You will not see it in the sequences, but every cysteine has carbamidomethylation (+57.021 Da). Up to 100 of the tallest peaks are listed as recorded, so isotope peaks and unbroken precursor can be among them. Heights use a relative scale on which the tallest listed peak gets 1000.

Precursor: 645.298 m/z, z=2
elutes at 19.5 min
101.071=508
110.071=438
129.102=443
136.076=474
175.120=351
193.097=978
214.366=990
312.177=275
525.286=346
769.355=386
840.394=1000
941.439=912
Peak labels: 175.12 = y(1), 312.18 = y(2), 525.29 = y(4), 769.36 = y(6), 840.39 = y(7), 941.44 = y(8), 193.10 = a(2), 101.07 = imm Q, 110.07 = imm H, 136.08 = imm Y
Proposed peptide: GYQTAEDNVHR [99%]
PTMs: none | Chemical formula: C53H80N18O20 | Share of listed intensity explained: 80% | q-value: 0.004 | Source protein: Uncharacterized protein (DPMN_190471, A0A9D4ID56) | Taxon: Dreissena polymorpha

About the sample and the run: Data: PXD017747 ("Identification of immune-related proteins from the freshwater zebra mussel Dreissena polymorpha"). The sample originates from Dreissena polymorpha. The enzyme used for digestion was trypsin. Tandem mass spectra were obtained on Q Exactive HF.